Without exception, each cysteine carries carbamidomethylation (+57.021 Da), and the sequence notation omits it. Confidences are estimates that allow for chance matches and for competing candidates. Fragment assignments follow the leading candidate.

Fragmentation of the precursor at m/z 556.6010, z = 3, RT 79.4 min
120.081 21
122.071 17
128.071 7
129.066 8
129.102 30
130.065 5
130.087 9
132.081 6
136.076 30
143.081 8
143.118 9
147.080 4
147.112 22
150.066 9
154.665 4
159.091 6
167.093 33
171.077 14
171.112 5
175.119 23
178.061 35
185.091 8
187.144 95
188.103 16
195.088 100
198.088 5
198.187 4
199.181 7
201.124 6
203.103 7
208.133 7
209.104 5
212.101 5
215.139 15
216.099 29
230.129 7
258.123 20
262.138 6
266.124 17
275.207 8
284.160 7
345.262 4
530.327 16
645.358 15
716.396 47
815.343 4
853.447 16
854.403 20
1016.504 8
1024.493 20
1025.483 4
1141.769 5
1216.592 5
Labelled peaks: 175.119 y1; 530.327 y4; 645.358 y5; 716.396 y6; 853.447 y7; 1016.504 y8; 1216.592 y10; 195.088 b2; 266.124 b3; 815.343 b7; 167.093 a2; 136.076 immonium Y; 159.091 immonium W
Proposed peptides:
- GHAWAEYHADLLER | 0.99
Modifications: none | Molecular formula: C75H106N22O22 | Theoretical neutral mass: 1666.7852 Da | Precursor mass error: -2.4 ppm | Protein: 14 kDa phosphohistidine phosphatase (PHPT1, B5FXN1) | Observed mass: 1666.781 Da | Residues whose order the peaks leave open: G1-H2, A5-E6, L11-E13

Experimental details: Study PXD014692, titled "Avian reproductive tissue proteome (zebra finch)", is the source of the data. Derived from Taeniopygia guttata. Experimental condition: run type: fraction series; extract: RIPA buffer protein extract, SDS-PAGE in-gel tryptic digest. Digestion: trypsin. The measurements used Q Exactive as the mass spectrometer and HCD for fragmentation.